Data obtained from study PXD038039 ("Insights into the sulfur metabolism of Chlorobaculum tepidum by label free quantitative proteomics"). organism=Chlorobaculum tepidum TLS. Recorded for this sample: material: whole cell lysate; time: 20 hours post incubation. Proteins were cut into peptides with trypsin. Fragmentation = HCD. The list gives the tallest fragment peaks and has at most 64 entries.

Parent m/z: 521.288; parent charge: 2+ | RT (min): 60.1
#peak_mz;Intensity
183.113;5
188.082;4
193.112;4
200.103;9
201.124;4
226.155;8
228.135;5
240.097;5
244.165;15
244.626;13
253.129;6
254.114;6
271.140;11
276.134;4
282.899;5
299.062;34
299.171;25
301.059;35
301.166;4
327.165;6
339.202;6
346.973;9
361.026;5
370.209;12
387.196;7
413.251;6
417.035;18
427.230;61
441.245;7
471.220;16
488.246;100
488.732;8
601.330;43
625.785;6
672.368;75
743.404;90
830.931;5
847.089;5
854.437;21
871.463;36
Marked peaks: internal QA at 200.10; internal VQ at 228.14; internal QAA at 271.14; b3 at 299.17; y5^2 at 301.17; b4 at 370.21; a5 at 413.25; y8-H2O^2 at 427.23; b5 at 441.25; y4-NH3 at 471.22; y4 at 488.25; y5 at 601.33; y6 at 672.37; y7 at 743.40; y8-NH3 at 854.44; y8 at 871.46
Ranked matches:
1) AVQAALPSER - 0.99
Mods: none; Theoretical neutral mass: 1040.5615 Da; Share of listed intensity explained: 70%; Bond coverage: 5 of 9; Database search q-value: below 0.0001; Protein's organism: Chlorobaculum tepidum; Neutral mass: 1040.561 Da